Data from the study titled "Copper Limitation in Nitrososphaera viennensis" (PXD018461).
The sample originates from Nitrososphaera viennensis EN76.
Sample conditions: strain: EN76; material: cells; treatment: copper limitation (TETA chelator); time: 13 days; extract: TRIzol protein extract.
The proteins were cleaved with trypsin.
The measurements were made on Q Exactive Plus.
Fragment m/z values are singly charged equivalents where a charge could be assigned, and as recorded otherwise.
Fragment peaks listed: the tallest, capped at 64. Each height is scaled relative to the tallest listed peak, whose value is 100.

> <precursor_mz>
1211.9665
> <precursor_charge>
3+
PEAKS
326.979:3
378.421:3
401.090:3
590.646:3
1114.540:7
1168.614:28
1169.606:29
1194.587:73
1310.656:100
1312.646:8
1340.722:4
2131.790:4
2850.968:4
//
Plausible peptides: {"ASLEGQVETLRGVTENVIVGATVPVGTGMVDLYMK": "60%"}
Observed mass: 3632.878 Da
Fragment ions: {"y12": 1310.656, "y10": 1114.540, "b13": 1340.722}